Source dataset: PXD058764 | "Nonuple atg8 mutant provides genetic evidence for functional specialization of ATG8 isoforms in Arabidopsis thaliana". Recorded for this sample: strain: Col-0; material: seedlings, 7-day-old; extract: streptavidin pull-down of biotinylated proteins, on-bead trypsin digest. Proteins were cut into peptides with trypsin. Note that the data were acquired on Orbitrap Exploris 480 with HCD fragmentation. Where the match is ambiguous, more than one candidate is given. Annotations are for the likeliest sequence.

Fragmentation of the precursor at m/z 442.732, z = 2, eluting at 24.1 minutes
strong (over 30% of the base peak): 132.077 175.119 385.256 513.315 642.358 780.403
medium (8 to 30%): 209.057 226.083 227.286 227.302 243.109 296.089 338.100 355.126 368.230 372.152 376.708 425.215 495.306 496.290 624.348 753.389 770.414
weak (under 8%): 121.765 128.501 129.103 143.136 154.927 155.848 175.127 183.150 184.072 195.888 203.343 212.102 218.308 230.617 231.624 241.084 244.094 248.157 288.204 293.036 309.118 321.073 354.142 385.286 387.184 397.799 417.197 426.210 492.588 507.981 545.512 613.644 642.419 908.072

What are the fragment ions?
y1 +R (175.119), y2 +I (288.204), y3 +P (385.256), y4 +Q (513.315), y5 +E (642.358), y6 +Q (770.414), b2 +NQ (243.109), b3 +E (372.152), y3-NH3 (368.230), y4-H2O (495.306), y4-NH3 (496.290), y5-H2O (624.348), y6-NH3 (753.389), y6-H2O^2 (376.708), b2-NH3 (226.083), b3-H2O (354.142), b3-NH3 (355.126)

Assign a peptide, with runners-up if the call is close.
  NQEQPIR (99%)